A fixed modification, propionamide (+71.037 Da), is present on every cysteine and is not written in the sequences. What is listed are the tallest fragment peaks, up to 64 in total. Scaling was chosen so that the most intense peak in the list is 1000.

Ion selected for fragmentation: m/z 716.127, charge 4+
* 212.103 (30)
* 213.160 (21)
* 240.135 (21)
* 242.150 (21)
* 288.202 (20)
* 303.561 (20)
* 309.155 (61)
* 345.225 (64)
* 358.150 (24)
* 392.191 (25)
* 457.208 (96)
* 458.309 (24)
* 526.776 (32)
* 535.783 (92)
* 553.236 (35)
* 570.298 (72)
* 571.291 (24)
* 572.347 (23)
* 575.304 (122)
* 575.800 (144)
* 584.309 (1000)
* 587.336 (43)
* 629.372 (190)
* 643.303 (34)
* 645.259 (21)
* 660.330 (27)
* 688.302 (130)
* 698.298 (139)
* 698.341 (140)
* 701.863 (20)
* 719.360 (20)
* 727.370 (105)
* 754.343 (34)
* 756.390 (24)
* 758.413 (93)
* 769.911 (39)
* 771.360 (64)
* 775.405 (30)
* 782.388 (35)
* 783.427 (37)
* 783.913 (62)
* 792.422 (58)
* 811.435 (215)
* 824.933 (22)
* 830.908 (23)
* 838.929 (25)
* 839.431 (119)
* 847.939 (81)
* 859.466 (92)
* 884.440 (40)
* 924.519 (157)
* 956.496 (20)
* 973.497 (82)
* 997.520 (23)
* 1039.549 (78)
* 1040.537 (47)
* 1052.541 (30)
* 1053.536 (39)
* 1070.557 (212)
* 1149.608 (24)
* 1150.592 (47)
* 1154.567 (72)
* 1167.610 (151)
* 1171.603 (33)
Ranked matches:
1) PPFDIQIIDDKGNIQPPNTEGNIGIR | high
Molecular formula: C126H201N35O41 | Matched intensity: 78% | Bonds covered: 19 of 25 | Protein match: Acyl-coenzyme A synthetase ACSM1, mitochondrial (ACSM1, Q9BEA2) | Protein positions: 394-419 | Species: Bos taurus | Observed mass: 2860.479 Da | Specificity: one end was not made by the enzyme | Order not shown by the fragments: P1-D4, K11-N13, I25-R26
What each peak is:
* 212.103 (30) = internal-PN
* 213.160 (21) = unknown
* 240.135 (21) = unknown
* 242.150 (21) = internal-IQ
* 288.202 (20) = y2
* 303.561 (20) = unknown
* 309.155 (61) = internal-PPN
* 345.225 (64) = y3
* 358.150 (24) = unknown
* 392.191 (25) = unknown
* 457.208 (96) = b4
* 458.309 (24) = y4
* 526.776 (32) = y10-H2O++
* 535.783 (92) = y10++
* 553.236 (35) = unknown
* 570.298 (72) = b5
* 571.291 (24) = unknown
* 572.347 (23) = y5
* 575.304 (122) = y11-H2O++
* 575.800 (144) = y11-NH3++
* 584.309 (1000) = y11++
* 587.336 (43) = unknown
* 629.372 (190) = y6
* 643.303 (34) = unknown
* 645.259 (21) = unknown
* 660.330 (27) = unknown
* 688.302 (130) = unknown
* 698.298 (139) = unknown
* 698.341 (140) = b6
* 701.863 (20) = unknown
* 719.360 (20) = unknown
* 727.370 (105) = b13++
* 754.343 (34) = unknown
* 756.390 (24) = unknown
* 758.413 (93) = y7
* 769.911 (39) = unknown
* 771.360 (64) = unknown
* 775.405 (30) = b14-NH3++
* 782.388 (35) = unknown
* 783.427 (37) = unknown
* 783.913 (62) = b14++
* 792.422 (58) = unknown
* 811.435 (215) = b7
* 824.933 (22) = unknown
* 830.908 (23) = unknown
* 838.929 (25) = b15-H2O++
* 839.431 (119) = b15-NH3++
* 847.939 (81) = b15++
* 859.466 (92) = y8
* 884.440 (40) = unknown
* 924.519 (157) = b8
* 956.496 (20) = unknown
* 973.497 (82) = y9
* 997.520 (23) = unknown
* 1039.549 (78) = b9
* 1040.537 (47) = unknown
* 1052.541 (30) = b19++
* 1053.536 (39) = y10-NH3
* 1070.557 (212) = y10
* 1149.608 (24) = y11-H2O
* 1150.592 (47) = y11-NH3
* 1154.567 (72) = b10
* 1167.610 (151) = y11
* 1171.603 (33) = unknown

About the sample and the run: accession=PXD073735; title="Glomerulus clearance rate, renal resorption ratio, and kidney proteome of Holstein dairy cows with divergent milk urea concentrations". The sample comes from Bos taurus. Recorded for this sample: strain: German Holstein; material: kidney cortex and medulla; medium: total mixed ration, 15% crude protein. Enzyme used for proteolysis: trypsin. MS used: Q Exactive HF.